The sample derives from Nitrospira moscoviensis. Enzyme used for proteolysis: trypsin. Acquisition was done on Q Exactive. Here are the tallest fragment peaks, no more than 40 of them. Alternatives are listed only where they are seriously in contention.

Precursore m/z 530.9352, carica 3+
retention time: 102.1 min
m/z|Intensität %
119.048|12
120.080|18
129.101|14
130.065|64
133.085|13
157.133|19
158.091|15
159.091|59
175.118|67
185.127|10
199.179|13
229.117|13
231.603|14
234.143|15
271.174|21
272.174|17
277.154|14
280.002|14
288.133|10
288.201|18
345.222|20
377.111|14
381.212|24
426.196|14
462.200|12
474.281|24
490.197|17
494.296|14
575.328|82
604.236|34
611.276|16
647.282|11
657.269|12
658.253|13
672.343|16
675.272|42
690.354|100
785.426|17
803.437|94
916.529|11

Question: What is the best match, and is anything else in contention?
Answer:
- M(ox)N(deam)GGINALLDTWIR - 0.95

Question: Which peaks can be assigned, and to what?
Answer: [(690.35, "y5"), (803.44, "y6"), (575.33, "y4"), (175.12, "y1"), (159.09, "imm W"), (675.27, "b7"), (604.24, "b6"), (474.28, "y3"), (271.17, "y2-NH3"), (157.13, "int. AL-CO"), (288.20, "y2"), (785.43, "y6-H2O"), (490.20, "b5"), (611.28, "b7-CH4SO"), (672.34, "y5-H2O"), (158.09, "y1-NH3"), (426.20, "b5-CH4SO"), (377.11, "b4"), (658.25, "b7-NH3"), (229.12, "int. LD"), (657.27, "b7-H2O"), (462.20, "a5"), (916.53, "y7"), (647.28, "a7"), (185.13, "int. AL"), (288.13, "int. TW")]

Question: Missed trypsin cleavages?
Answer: There are none.

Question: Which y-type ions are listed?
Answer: y1, y2, y3, y4, y5, y6 and y7.

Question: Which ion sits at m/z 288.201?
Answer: The annotation at m/z 288.201 is y2, which stands for the last 2 residues (IR), charge 1+.

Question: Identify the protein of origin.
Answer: Putative Nitrite oxidoreductase, alpha subunit (NITMOv2_4033, A0A0K2GIJ5), residues 242 to 255; the same sequence is also encoded elsewhere (other genes: 3).